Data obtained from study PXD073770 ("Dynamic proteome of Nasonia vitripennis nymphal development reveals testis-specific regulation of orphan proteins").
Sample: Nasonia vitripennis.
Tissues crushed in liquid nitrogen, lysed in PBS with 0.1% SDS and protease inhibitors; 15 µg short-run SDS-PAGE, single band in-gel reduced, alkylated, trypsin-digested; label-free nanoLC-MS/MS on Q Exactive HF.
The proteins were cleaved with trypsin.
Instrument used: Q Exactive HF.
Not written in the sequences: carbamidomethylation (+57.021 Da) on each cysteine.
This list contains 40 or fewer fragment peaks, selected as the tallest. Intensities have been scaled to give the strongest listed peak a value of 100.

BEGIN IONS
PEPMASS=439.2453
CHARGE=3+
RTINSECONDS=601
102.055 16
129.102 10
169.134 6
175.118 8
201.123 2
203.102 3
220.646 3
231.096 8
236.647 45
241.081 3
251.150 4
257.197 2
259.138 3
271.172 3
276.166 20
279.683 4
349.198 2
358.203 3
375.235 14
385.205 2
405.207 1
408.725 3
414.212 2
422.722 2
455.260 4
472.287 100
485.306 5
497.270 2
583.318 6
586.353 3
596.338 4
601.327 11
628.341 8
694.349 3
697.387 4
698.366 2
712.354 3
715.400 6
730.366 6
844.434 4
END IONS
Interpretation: KKEVTEEPVTR
Certainty: 0.99
Modifications: none
Monoisotopic mass: 1314.7143 Da
Explained intensity: 87%
Cleavages seen: 8 of 10
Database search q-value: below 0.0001
Protein's organism: Nasonia vitripennis
Neutral mass: 1314.714 Da
Stretches of unproven order: E3-V4
Identified fragments: 175.118 = y1+; 276.166 = y2+; 375.235 = y3+; 472.287 = y4+; 236.647 = y4++; 601.327 = y5+; 730.366 = y6+; 257.197 = b2+; 129.102 = b2++; 485.306 = b4+; 586.353 = b5+; 715.400 = b6+; 358.203 = b6++; 844.434 = b7+; 422.722 = b7++; 259.138 = y2-NH3+; 455.260 = y4-NH3+; 583.318 = y5-H2O+; 712.354 = y6-H2O+; 697.387 = b6-H2O+; 698.366 = b6-NH3+; 349.198 = b6-H2O++; 414.212 = b7-NH3++; 201.123 = internal VT; 203.102 = internal TE-CO; 231.096 = internal TE; 102.055 = immonium E